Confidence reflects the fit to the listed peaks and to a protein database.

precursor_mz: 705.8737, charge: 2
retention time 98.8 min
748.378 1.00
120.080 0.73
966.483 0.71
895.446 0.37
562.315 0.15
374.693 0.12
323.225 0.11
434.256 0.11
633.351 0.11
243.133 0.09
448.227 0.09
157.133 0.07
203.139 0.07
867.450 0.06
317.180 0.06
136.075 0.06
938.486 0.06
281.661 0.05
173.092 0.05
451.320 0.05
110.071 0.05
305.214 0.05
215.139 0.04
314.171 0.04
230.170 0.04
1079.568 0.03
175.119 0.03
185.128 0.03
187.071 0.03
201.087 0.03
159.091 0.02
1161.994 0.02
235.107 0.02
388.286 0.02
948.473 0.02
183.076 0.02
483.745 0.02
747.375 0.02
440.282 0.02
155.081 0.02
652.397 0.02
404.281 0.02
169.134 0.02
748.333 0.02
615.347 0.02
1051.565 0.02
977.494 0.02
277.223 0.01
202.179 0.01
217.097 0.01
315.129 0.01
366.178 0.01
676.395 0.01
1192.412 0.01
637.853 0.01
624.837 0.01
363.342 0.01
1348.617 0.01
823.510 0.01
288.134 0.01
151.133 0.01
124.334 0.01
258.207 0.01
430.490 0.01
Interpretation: (+304.21)-EQADFAIEAL (80%); else (+304.21)-EQADFALEAL (20%)
Leucine and isoleucine cannot be told apart here.
Measured neutral mass: 1409.733 Da
Ions assigned for the first candidate: immonium F = 120.080 | internal-EA-CO = 173.092 | internal-EA-H2O = 183.076 | y2-H2O = 185.128 | internal-AD = 187.071 | internal-EA = 201.087 | y2 = 203.139 | internal-IE-CO = 215.139 | internal-IE = 243.133 | tag ion = 305.214 | y3-H2O = 314.171 | internal-QAD = 315.129 | b1 = 434.256 | b2 = 562.315 | b3-H2O = 615.347 | b3 = 633.351 | b4 = 748.378 | a5 = 867.450 | b5 = 895.446 | a6 = 938.486 | b6-H2O = 948.473 | b6 = 966.483 | y9 = 977.494 | a7 = 1051.565 | b7 = 1079.568

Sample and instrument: Biological source: Homo sapiens. Protease: trypsin. Which instrument and fragmentation? Orbitrap Exploris 480 and HCD.